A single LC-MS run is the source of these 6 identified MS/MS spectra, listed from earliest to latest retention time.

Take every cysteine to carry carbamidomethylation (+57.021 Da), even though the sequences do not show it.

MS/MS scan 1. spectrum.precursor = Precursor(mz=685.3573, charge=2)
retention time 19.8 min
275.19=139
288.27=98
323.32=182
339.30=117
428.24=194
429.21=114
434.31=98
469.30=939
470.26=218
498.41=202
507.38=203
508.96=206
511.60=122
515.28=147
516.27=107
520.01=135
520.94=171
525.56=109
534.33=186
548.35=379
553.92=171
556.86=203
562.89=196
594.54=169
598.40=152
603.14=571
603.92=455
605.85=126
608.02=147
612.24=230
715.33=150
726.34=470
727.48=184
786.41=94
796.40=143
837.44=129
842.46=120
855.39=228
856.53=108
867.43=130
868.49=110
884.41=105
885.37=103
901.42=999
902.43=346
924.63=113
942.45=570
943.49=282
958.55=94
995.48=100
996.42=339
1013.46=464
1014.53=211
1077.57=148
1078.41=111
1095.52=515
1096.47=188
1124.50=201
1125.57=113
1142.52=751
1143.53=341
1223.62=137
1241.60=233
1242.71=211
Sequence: KVEASEAADGHKK [very strong]
Mods: none
Protein: Uncharacterized protein (B9G79_16950, A0A1Z3NCI1)
Marked peaks: 275.19: y2 | 428.24: b4 | 469.30: y4 | 470.26: y4 iso1 | 507.38: y10^2 | 515.28: b5 | 548.35: b11^2 | 715.33: b7 | 726.34: y7 | 727.48: y7 iso1 | 786.41: b8 | 837.44: y8-H2O | 855.39: y8 | 856.53: y8 iso1 | 884.41: b9-NH3 | 901.42: b9 | 902.43: b9 iso1 | 942.45: y9 | 943.49: y9 iso1 | 958.55: b10 | 995.48: y10-H2O | 996.42: y10-NH3 | 1013.46: y10 | 1014.53: y10 iso1 | 1077.57: b11-H2O | 1078.41: b11-H2O iso1 | 1095.52: b11 | 1096.47: b11 iso1 | 1124.50: y11-H2O | 1125.57: y11-H2O iso1 | 1142.52: y11 | 1143.53: y11 iso1 | 1223.62: b12 | 1241.60: y12 | 1242.71: y12 iso1

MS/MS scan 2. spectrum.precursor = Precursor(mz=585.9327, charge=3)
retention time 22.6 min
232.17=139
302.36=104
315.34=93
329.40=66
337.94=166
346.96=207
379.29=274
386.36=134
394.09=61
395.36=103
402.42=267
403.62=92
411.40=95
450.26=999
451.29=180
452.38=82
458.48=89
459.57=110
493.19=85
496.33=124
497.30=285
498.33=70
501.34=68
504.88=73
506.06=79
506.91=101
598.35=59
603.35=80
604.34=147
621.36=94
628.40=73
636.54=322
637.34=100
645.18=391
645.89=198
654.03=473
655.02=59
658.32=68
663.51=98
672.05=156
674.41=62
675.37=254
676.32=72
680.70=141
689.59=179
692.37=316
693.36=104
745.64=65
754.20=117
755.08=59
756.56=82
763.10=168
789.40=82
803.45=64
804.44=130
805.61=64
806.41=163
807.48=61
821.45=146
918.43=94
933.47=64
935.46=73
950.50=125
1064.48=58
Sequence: QVHQQAEENNQAM(ox)GR [very strong]
Mods: oxidation on M13
Protein: Uncharacterized protein (B9G79_11455, A0A1Z3N9J8)
Marked peaks: 232.17: y2 | 346.96: b6^2 or y6^2 | 379.29: y3 | 402.42: b7-H2O^2 | 411.40: b7^2 | 450.26: y4 | 451.29: y4 iso1 | 493.19: b4 | 603.35: b5-H2O | 604.34: b5-NH3 | 621.36: b5 | 654.03: b11^2 | 675.37: b6-NH3 or y6-NH3 | 689.59: b12^2 | 692.37: y6 or b6 | 763.10: b13^2 | 789.40: y7-NH3 | 803.45: b7-H2O | 804.44: b7-NH3 | 805.61: b7-NH3 iso1 | 806.41: y7 | 807.48: y7 iso1 | 821.45: b7 | 918.43: y8-NH3 | 933.47: b8-NH3 | 935.46: y8 | 950.50: b8

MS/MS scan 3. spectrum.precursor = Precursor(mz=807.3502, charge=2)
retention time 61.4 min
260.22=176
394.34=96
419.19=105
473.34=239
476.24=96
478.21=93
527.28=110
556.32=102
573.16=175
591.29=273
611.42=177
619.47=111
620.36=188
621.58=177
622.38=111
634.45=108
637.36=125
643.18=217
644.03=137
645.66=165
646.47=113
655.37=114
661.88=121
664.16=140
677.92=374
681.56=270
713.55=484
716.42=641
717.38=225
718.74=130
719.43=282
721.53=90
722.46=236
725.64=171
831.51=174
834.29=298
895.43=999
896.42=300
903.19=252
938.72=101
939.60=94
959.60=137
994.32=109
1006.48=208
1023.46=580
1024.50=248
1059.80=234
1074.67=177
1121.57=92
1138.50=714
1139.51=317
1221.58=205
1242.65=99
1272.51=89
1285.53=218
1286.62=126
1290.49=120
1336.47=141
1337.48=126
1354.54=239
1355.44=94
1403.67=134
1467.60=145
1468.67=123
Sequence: LGGTM(ox)DQDCM(ox)NVLK [very strong]
Mods: oxidation on M5 and oxidation on M10
Marked peaks: 260.22: y2 | 473.34: y4 | 476.24: b5 | 573.16: b6-H2O | 591.29: b6 | 620.36: y5 | 713.55: y12-H2O^2 | 719.43: b7 | 722.46: y12^2 | 834.29: b8 | 895.43: y7 | 896.42: y7 iso1 | 994.32: b9 | 1006.48: y8-NH3 | 1023.46: y8 | 1024.50: y8 iso1 | 1138.50: y9 | 1139.51: y9 iso1 | 1285.53: y10 | 1286.62: y10 iso1 | 1336.47: b12-H2O | 1354.54: b12 | 1355.44: b12 iso1 | 1467.60: b13 | 1468.67: b13 iso1

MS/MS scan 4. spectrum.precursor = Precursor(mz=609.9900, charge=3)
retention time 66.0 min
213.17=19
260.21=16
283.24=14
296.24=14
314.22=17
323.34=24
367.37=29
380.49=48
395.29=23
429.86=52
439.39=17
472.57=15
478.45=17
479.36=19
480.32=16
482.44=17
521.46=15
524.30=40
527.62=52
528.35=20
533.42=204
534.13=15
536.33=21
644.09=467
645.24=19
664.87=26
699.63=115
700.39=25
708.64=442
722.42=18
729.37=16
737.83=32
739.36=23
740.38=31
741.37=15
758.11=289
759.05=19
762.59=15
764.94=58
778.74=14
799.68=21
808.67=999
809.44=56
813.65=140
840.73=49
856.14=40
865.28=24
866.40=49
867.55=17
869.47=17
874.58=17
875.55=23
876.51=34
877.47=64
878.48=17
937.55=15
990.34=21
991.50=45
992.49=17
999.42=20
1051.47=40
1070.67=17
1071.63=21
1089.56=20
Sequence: VLTVEPVQSDDTNVRR [very strong]
Mods: none
Protein: ABC-type transporter, periplasmic component (Bd0597, Q6MQ83)
Marked peaks: 323.34: y5^2 | 395.29: b4-H2O | 524.30: b5-H2O | 533.42: y14-H2O^3 | 644.09: y11^2 | 699.63: y12-H2O^2 or b13^2 | 708.64: y12^2 | 740.38: b14-H2O^2 | 758.11: y13^2 | 808.67: y14^2 | 865.28: y15^2 | 866.40: b8 | 867.55: b8 iso1 | 875.55: y7

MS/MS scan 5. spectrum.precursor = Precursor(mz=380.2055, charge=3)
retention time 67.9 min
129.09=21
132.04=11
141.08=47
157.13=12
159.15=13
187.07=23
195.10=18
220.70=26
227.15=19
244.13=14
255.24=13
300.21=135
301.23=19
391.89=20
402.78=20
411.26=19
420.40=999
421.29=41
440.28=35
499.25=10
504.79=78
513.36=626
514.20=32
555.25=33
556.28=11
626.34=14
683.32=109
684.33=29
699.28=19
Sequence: IWGVGADVGHK [very strong]
Mods: none
Protein: Uncharacterized protein (Bd2680, Q6MJT8)
Marked peaks: 129.09: y1-H2O | 220.70: y4^2 | 300.21: b2 | 420.40: y9^2 | 440.28: y4 | 513.36: y10^2 or b5 | 555.25: y5 | 556.28: y5 iso1 | 626.34: y6 | 683.32: y7 | 684.33: y7 iso1

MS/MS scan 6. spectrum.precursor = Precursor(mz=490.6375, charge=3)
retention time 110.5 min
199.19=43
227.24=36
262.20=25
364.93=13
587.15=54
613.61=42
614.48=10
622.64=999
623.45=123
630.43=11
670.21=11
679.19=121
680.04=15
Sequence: LLATDIDLQVLKK [strong]
Mods: none
Marked peaks: 199.19: a2 | 227.24: b2 | 587.15: y10^2 | 613.61: y11-H2O^2 | 622.64: y11^2 | 679.19: y12^2

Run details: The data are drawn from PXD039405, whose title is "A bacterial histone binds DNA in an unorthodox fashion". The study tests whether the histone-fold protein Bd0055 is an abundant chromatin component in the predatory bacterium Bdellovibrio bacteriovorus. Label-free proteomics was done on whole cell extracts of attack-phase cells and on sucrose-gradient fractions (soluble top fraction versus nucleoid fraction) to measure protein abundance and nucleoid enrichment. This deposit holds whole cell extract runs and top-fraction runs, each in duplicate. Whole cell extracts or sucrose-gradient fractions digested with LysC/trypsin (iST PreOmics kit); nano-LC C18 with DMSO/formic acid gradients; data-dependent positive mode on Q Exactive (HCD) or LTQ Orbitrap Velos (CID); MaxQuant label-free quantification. Conditions of this sample: organism: Bdellovibrio bacteriovorus; material: cells; extract: sucrose gradient top fraction (soluble cytosolic proteins); method: LTQ Orbitrap Velos, CID, 120 min stepped gradient. The enzyme used for digestion was trypsin. Ions fragmented via CID. Expect fragment mass errors of up to 0.5 m/z.